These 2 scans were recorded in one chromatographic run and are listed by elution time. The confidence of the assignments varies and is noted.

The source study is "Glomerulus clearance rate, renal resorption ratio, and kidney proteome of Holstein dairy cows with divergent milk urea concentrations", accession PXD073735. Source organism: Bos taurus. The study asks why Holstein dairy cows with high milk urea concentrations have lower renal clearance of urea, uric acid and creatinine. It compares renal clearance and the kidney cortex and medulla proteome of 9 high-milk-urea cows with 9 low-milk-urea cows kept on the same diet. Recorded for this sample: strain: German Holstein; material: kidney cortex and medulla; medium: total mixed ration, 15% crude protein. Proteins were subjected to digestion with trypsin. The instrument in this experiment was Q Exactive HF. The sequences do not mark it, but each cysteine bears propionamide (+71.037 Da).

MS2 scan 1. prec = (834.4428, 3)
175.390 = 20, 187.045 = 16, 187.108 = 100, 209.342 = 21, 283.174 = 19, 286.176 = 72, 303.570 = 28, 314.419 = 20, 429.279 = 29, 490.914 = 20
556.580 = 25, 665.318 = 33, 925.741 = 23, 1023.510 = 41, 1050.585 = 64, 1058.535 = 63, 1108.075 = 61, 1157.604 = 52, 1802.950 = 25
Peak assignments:
* 429.279 = y4+
* 1050.585 = y10+
* 1058.535 = y19++
* 1108.075 = y20++ +V
* 1157.604 = y21++ +V
* 187.108 = b2+ +SV
* 286.176 = b3+ +V
* 283.174 = int. PGK
ID: SVVVANYEESIKMPINEPAPGKK via the M+1 peak 0.60
Observed mass: 2500.307 Da (M+1 peak)

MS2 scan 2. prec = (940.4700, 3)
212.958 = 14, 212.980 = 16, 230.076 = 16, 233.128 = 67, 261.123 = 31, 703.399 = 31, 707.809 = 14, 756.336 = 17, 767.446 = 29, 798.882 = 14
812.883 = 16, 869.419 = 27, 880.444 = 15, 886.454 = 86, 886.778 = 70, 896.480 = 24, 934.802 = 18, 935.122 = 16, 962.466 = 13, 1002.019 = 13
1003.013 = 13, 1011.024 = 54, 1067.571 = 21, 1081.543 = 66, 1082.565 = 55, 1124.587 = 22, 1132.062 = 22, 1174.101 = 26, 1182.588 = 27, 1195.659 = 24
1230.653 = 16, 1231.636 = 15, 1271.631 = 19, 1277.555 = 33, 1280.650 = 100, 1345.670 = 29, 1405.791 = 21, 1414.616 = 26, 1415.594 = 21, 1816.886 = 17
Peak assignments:
* 767.446 = y7+
* 896.480 = y8+ +E
* 1082.565 = y9+ +W
* 1195.659 = y10+ +I
* 1405.791 = y12+ +PL
* 703.399 = y12++
* 1011.024 = y17++
* 1067.571 = y18++ +L
* 1124.587 = y19++ +N
* 1174.101 = y20++ +V
* 230.076 = b2+ +ND
* 1277.555 = b11+
* 1414.616 = b12+ +H
* 707.809 = b12++
* 756.336 = b13++ +P
* 812.883 = b14++ +L
* 869.419 = b15++ +I
* 962.466 = b16++ +W
* 1002.019 = y17-H2O++
* 934.802 = parent-NH3+++
ID: NDGWVNLPPFDHPLIWEGHVSLVR with a sodium ion in place of a proton (+21.982 Da) (unlocalised) 0.90
Source protein: L-serine deaminase (SDSL, A5PKH5) | Observed mass: 2818.388 Da